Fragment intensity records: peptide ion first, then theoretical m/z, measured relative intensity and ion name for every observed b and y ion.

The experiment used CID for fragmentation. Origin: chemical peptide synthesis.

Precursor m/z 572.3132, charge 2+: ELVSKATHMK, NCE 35
243.134 (35) <b2>
278.153 (23) <y2>
279.168 (1) <b5++>
314.687 (1) <b6++>
342.202 (9) <b3>
358.200 (5) <y6++>
365.211 (1) <b7++>
401.716 (22) <y7++>
415.212 (12) <y3>
429.234 (6) <b4>
433.740 (7) <b8++>
451.250 (86) <y8++>
499.260 (27) <b9++>
507.792 (73) <y9++>
516.260 (36) <y4>
557.329 (25) <b5>
587.297 (56) <y5>
628.366 (13) <b6>
715.392 (27) <y6>
729.414 (7) <b7>
802.424 (100) <y7>
866.473 (32) <b8>
901.492 (38) <y8>
997.514 (33) <b9>
1014.576 (7) <y9>

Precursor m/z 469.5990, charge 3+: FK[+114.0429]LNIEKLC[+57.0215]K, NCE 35
147.113 (4) <y1>
195.610 (1) <b2++>
274.665 (11) <y4++>
307.143 (8) <y2>
339.186 (7) <y5++>
365.716 (3) <b5++>
390.214 (17) <b2>
395.728 (13) <y6++>
420.228 (42) <y3>
430.237 (4) <b6++>
452.750 (14) <y7++>
494.285 (1) <b7++>
503.298 (7) <b3>
509.292 (100) <y8++>
548.323 (41) <y4>
550.827 (4) <b8++>
617.341 (21) <b4>
630.361 (43) <y9++>
677.365 (29) <y5>
730.425 (16) <b5>
790.449 (6) <y6>
859.467 (11) <b6>
904.492 (2) <y7>
987.562 (2) <b7>
1017.576 (1) <y8>
1100.646 (1) <b8>

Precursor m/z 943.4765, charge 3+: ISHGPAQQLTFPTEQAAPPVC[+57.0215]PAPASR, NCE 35
430.241 (3) <y4>
477.745 (2) <y9++>
526.271 (76) <y10++>
561.790 (3) <y11++>
563.294 (1) <b6>
598.331 (14) <y6>
691.352 (1) <b7>
754.381 (1) <b14++>
758.361 (12) <y7>
818.410 (3) <b15++>
819.411 (4) <b8>
824.909 (17) <y16++>
853.928 (12) <b16++>
857.430 (2) <y8>
889.447 (82) <b17++>
898.443 (7) <y17++>
932.495 (2) <b9>
954.483 (8) <y9>
1033.542 (4) <b10>
1036.034 (9) <b20++>
1051.535 (100) <y10>
1116.049 (9) <b21++>
1122.572 (15) <y11>
1180.611 (10) <b11>
1193.609 (4) <y12>
1200.094 (7) <b23++>
1284.139 (2) <b25++>
1321.668 (2) <y13>
1327.655 (1) <b26++>
1706.850 (2) <b16>
1777.887 (22) <b17>

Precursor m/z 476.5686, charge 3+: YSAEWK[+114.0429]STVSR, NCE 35
175.119 (6) <y1>
231.637 (3) <y4++>
251.103 (32) <b2>
262.151 (28) <y2>
275.153 (5) <y5++>
322.140 (2) <b3>
361.219 (58) <y3>
396.222 (44) <y6++>
440.203 (73) <b6++>
451.182 (26) <b4>
462.267 (45) <y4>
489.262 (41) <y7++>
534.243 (10) <b8++>
549.299 (100) <y5>
553.783 (7) <y8++>
583.777 (14) <b9++>
589.302 (99) <y9++>
632.818 (59) <y10++>
637.262 (22) <b5>
791.437 (2) <y6>
879.400 (5) <b6>
966.432 (2) <b7>

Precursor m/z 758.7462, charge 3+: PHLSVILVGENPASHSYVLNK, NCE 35
235.119 (19) <b2>
261.156 (5) <y2>
348.203 (4) <b3>
374.240 (7) <y3>
380.739 (2) <b7++>
430.274 (1) <b8++>
435.235 (2) <b4>
473.308 (4) <y4>
474.251 (4) <y8++>
523.306 (3) <b10++>
534.303 (7) <b5>
558.296 (13) <y10++>
580.327 (3) <b11++>
615.317 (27) <y11++>
628.854 (5) <b12++>
636.372 (5) <y5>
647.388 (11) <b6>
679.839 (3) <y12++>
707.888 (12) <b14++>
723.404 (11) <y6>
776.418 (4) <b15++>
814.426 (17) <y15++>
819.934 (5) <b16++>
859.540 (12) <b8>
860.462 (11) <y7>
870.968 (15) <y16++>
901.465 (7) <b17++>
916.561 (5) <b9>
920.502 (12) <y17++>
947.495 (9) <y8>
950.999 (8) <b18++>
964.018 (58) <y18++>
1007.541 (7) <b19++>
1018.532 (3) <y9>
1020.560 (100) <y19++>
1045.604 (10) <b10>
1064.563 (14) <b20++>
1089.089 (2) <y20++>
1115.584 (9) <y10>
1159.647 (5) <b11>
1229.627 (4) <y11>
1415.691 (4) <y13>

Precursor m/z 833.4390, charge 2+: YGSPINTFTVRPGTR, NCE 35
276.167 (1) <y2>
308.124 (4) <b3>
333.188 (2) <y3>
393.733 (5) <y7++>
405.177 (3) <b4>
430.241 (100) <y4>
467.267 (6) <y8++>
518.261 (17) <b5>
574.812 (17) <y10++>
586.342 (11) <y5>
618.822 (2) <b11++>
631.354 (5) <y11++>
632.304 (6) <b6>
667.349 (3) <b12++>
679.881 (90) <y12++>
685.410 (10) <y6>
695.859 (2) <b13++>
723.397 (37) <y13++>
733.352 (8) <b7>
746.383 (3) <b14++>
751.907 (19) <y14++>
786.458 (11) <y7>
880.420 (5) <b8>
933.526 (12) <y8>
981.468 (2) <b9>
1034.574 (11) <y9>
1080.536 (6) <b10>
1148.617 (8) <y10>
1236.637 (99) <b11>
1261.701 (1) <y11>
1333.690 (2) <b12>
1358.754 (2) <y12>
1390.711 (3) <b13>
1491.759 (23) <b14>

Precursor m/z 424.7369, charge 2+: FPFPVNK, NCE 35
147.113 (3) <y1>
229.142 (1) <y4++>
245.128 (25) <b2>
261.156 (3) <y2>
302.676 (21) <y5++>
351.203 (100) <y6++>
360.224 (2) <y3>
392.197 (9) <b3>
457.277 (39) <y4>
588.318 (3) <b5>
604.345 (51) <y5>
701.398 (15) <y6>
702.361 (8) <b6>

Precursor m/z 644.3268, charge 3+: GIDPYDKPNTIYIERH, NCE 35
277.656 (1) <y4++>
286.140 (7) <b3>
312.178 (3) <y2>
359.188 (6) <y5++>
415.730 (3) <y6++>
441.220 (8) <y3>
466.253 (3) <y7++>
523.275 (4) <y8++>
546.256 (2) <b5>
551.264 (8) <b10++>
554.305 (18) <y4>
571.801 (4) <y9++>
607.806 (8) <b11++>
635.849 (16) <y10++>
661.283 (6) <b6>
689.338 (5) <b12++>
693.362 (6) <y11++>
717.368 (46) <y5>
745.880 (3) <b13++>
774.894 (7) <y12++>
789.378 (1) <b7>
810.401 (2) <b14++>
823.420 (100) <y13++>
830.452 (3) <y6>
880.934 (56) <y14++>
886.430 (2) <b8>
888.452 (26) <b15++>
931.500 (2) <y7>
1101.521 (5) <b10>
1142.595 (1) <y9>
1214.605 (3) <b11>

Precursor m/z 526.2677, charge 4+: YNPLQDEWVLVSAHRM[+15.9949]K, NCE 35
278.114 (10) <b2>
352.871 (2) <y9+++>
373.192 (3) <y6++>
414.897 (12) <y10+++>
422.727 (9) <y7++>
450.249 (2) <y3>
457.912 (2) <y11+++>
479.269 (37) <y8++>
488.250 (7) <b4>
496.254 (3) <y12+++>
538.940 (2) <y13+++>
576.635 (2) <y14+++>
603.641 (3) <b15+++>
608.986 (100) <y15+++>
616.309 (7) <b5>
621.842 (20) <y10++>
647.000 (2) <y16+++>
652.653 (2) <b16+++>
658.345 (3) <y5>
686.364 (4) <y11++>
731.336 (6) <b6>
743.877 (11) <y12++>
745.377 (5) <y6>
807.906 (2) <y13++>
844.446 (1) <y7>
860.378 (6) <b7>
1046.458 (3) <b8>

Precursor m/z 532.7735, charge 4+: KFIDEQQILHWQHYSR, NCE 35
175.119 (6) <y1>
230.782 (3) <y5+++>
252.644 (1) <b4++>
262.151 (5) <y2>
276.171 (4) <b2>
281.640 (4) <y4++>
317.166 (3) <b5++>
338.495 (5) <y7+++>
345.670 (1) <y5++>
376.190 (7) <y8+++>
381.195 (8) <b6++>
389.255 (16) <b3>
413.884 (11) <y9+++>
418.228 (3) <b10+++>
425.214 (19) <y3>
438.709 (10) <y6++>
445.224 (11) <b7++>
456.570 (9) <y10+++>
480.254 (8) <b11+++>
499.257 (15) <y11+++>
501.766 (15) <b8++>
504.282 (22) <b4>
507.239 (88) <y7++>
542.271 (6) <y12+++>
558.308 (5) <b9++>
562.273 (16) <y4>
563.781 (56) <y8++>
568.627 (11) <b13+++>
580.613 (29) <y13+++>
618.308 (48) <y14+++>
620.323 (78) <y9++>
622.981 (8) <b14+++>
626.838 (9) <b10++>
633.324 (20) <b5>
651.992 (6) <b15+++>
667.331 (100) <y15+++>
684.352 (45) <y10++>
690.332 (11) <y5>
719.878 (2) <b11++>
748.381 (12) <y11++>
761.383 (12) <b6>
783.907 (5) <b12++>
812.903 (11) <y12++>
852.436 (5) <b13++>
870.416 (51) <y13++>
876.411 (11) <y6>
889.441 (11) <b7>
926.958 (3) <y14++>
1002.525 (2) <b8>
1013.470 (1) <y7>

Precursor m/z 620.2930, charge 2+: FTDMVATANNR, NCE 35
249.123 (4) <b2>
289.162 (3) <y2>
364.150 (9) <b3>
403.205 (25) <y3>
474.242 (26) <y4>
495.191 (9) <b4>
496.235 (3) <y9++>
546.759 (1) <y10++>
575.290 (45) <y5>
594.259 (50) <b5>
646.327 (100) <y6>
665.296 (24) <b6>
745.395 (27) <y7>
766.344 (10) <b7>
837.381 (14) <b8>
876.436 (6) <y8>
951.424 (2) <b9>
991.463 (16) <y9>
1065.467 (1) <b10>

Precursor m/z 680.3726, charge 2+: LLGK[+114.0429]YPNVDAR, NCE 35
227.175 (2) <b2>
246.156 (19) <y2>
284.197 (1) <b3>
361.183 (9) <y3>
417.709 (2) <y7++>
460.251 (3) <y4>
526.335 (33) <b4>
538.778 (10) <y8++>
557.798 (2) <b9++>
567.289 (68) <y9++>
574.294 (4) <y5>
623.831 (19) <y10++>
671.347 (100) <y6>
689.398 (24) <b5>
786.451 (2) <b6>
834.410 (76) <y7>
900.494 (2) <b7>
999.562 (9) <b8>
1076.548 (1) <y8>
1114.589 (19) <b9>
1133.570 (11) <y9>
1185.626 (2) <b10>

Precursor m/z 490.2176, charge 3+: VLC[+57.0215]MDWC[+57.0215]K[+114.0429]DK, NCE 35
147.113 (1) <y1>
213.160 (12) <b2>
262.140 (4) <y2>
332.658 (4) <y4++>
373.190 (6) <b3>
425.697 (11) <y5++>
504.278 (16) <y3>
548.731 (14) <y7++>
604.256 (3) <b8++>
619.258 (12) <b5>
628.746 (100) <y8++>
661.770 (6) <b9++>
664.308 (10) <y4>
685.289 (15) <y9++>
805.337 (2) <b6>
850.388 (2) <y5>
965.368 (3) <b7>